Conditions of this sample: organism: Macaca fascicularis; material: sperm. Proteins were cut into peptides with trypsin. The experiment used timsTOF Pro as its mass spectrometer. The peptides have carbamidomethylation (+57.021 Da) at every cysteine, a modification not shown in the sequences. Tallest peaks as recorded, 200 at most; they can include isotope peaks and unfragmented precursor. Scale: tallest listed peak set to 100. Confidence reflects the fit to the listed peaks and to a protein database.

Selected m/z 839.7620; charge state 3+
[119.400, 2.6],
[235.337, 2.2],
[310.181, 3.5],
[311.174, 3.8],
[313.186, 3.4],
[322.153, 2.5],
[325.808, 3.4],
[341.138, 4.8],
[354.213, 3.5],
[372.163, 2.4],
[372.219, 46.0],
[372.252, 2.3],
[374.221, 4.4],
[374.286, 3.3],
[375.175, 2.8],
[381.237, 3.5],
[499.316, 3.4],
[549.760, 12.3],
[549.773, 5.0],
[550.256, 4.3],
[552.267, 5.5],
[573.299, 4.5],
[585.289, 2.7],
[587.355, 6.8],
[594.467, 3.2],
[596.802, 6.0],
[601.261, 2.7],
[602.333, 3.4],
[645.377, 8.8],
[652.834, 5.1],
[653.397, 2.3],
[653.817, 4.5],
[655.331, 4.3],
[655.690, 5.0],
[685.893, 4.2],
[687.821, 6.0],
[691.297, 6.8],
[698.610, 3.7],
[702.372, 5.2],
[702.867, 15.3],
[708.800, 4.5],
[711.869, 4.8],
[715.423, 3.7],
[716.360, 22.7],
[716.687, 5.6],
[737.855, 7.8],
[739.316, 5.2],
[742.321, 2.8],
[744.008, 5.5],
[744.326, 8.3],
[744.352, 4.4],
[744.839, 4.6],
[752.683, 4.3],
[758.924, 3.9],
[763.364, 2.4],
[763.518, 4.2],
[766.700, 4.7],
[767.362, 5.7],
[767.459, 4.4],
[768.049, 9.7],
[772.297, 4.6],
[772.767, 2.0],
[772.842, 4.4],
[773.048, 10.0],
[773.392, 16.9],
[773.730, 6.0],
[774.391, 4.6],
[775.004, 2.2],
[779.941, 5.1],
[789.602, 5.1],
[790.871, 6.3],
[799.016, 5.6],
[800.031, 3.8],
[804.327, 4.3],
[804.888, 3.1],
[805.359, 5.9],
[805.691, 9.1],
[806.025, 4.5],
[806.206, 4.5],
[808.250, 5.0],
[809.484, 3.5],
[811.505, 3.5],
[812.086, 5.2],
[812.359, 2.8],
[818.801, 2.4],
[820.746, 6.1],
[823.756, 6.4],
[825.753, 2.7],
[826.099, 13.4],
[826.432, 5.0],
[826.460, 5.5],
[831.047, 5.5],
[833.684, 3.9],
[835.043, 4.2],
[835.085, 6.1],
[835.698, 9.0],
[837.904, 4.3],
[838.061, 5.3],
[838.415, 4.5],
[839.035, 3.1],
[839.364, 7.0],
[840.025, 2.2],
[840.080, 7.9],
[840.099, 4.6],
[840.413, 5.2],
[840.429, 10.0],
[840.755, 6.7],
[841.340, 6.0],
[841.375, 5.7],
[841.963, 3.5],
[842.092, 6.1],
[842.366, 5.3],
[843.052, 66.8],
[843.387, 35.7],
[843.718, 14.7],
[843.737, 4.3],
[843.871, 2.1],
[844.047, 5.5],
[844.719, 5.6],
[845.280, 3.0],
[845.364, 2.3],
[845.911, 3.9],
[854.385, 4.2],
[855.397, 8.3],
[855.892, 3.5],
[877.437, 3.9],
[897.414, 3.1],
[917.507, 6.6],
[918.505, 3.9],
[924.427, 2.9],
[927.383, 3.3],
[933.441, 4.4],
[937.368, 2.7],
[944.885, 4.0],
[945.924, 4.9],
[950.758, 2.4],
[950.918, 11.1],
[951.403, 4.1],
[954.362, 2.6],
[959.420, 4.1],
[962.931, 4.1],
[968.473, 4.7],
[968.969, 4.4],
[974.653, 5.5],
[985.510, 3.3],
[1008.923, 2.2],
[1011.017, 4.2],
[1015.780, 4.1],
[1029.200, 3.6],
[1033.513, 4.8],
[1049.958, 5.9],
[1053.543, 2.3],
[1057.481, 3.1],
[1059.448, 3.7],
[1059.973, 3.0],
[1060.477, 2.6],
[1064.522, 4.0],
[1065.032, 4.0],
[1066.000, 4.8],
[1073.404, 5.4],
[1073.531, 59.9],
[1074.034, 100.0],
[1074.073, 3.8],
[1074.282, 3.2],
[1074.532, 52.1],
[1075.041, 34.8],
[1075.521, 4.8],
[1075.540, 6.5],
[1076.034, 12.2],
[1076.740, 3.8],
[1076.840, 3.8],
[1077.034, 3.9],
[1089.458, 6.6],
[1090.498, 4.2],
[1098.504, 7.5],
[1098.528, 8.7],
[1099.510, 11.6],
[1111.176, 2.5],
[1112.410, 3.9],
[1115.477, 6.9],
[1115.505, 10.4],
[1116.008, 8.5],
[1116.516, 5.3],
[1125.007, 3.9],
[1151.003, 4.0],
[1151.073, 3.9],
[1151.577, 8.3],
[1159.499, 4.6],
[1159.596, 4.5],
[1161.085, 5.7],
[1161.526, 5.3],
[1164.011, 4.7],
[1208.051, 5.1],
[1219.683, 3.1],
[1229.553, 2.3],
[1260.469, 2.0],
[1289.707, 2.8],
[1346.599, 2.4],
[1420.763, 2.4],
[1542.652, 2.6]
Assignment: SLK[Carbamyl]PLARPPGLDMPFSNTTEFR
Estimated probability: 0.25
Next best: [Carbamyl]-SLKPLARPPGLDMPFSNTTEFR [0.10]
The fragments leave the site open.
Annotation for the leading candidate: y4 = 552.27, y6 +NT = 767.36, y7 +S = 854.39, y9 +PF = 1098.53, y9^2 = 549.76, y10 +M = 1229.55, y17^2 = 968.47, y19^2 +PL = 1073.53, b3 +SLK[Carbamyl] = 372.22, b6 +PLA = 653.40, b7 +R = 809.48, b11^2 = 587.36, b14^2 +DMP = 758.92, y6-H2O^2 = 375.18, y16-NH3^2 = 924.43, y19-H2O^2 = 1064.52, b3-H2O = 354.21, y17^2 iso1 = 968.97, y19-H2O^2 iso1 = 1065.03, y19^2 iso1 = 1074.03, y19^2 iso2 = 1074.53, y19^2 iso3 = 1075.04